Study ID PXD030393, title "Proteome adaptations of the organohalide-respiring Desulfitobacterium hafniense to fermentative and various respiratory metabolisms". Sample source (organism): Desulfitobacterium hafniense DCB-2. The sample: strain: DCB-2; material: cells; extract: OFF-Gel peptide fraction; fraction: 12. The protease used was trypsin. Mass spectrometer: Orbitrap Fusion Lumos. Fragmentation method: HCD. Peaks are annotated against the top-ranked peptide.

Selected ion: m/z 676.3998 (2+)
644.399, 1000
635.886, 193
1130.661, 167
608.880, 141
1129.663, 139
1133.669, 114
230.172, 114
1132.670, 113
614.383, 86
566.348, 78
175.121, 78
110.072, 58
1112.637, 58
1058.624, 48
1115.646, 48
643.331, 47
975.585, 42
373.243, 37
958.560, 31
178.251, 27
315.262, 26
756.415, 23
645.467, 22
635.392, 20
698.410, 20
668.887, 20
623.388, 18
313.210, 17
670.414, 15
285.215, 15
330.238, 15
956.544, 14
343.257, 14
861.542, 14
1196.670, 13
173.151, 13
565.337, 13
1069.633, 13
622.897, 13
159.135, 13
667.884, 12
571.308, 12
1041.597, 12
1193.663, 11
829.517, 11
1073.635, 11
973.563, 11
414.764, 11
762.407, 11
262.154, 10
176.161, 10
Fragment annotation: 175.12 y1, 230.17 cleaved tag, 645.47 y3, 667.88 p-NH3²⁺, 861.54 y5, 958.56 y6-NH3, 975.59 y6
Ranking:
  (tmt)-M(ox)NSEIK(tmt)R 0.90
PTMs: a TMT 6/10/11-plex tag on the N-terminus, oxidation on M1 and a TMT 6/10/11-plex tag on K6; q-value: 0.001; Organism: Desulfitobacterium hafniense; Observed mass: 1350.785 Da